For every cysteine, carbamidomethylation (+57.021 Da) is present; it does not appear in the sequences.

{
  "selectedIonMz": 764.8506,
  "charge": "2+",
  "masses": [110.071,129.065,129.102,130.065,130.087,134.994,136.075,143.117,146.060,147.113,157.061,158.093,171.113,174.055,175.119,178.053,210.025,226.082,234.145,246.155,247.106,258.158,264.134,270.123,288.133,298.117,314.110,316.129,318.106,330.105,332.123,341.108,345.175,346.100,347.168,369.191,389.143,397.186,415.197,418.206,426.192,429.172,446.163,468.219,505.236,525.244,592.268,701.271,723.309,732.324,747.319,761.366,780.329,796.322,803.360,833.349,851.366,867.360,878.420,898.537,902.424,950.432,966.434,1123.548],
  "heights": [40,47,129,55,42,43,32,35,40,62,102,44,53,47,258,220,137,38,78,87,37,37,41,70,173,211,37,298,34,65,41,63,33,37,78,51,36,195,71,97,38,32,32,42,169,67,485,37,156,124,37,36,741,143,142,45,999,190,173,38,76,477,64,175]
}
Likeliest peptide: QYNGSTPADAFETK - 35%
Observed mass: 1527.687 Da
Annotated peaks: 129.102 is y1-H2O+, 130.087 is y1-NH3+, 136.075 is immonium Y, 147.113 is y1+, 264.134 is a2+, 389.143 is b3-NH3+, 446.163 is b4-NH3+, 525.244 is y10-NH3++, 878.420 is y8+, 1123.548 is y11+

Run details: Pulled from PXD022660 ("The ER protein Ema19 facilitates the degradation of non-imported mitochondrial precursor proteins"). Organisms in this study: Chlamydomonas reinhardtii and Saccharomyces cerevisiae. Experimental condition: material: cell lysate; medium: full medium with 2% glucose; extract: GFP-Trap co-immunoprecipitation, on-bead tryptic digest. Proteins were digested with trypsin. Instrument = Q Exactive HF. Multiply charged fragments may be listed at their singly charged m/z, since the data were charge-deconvoluted.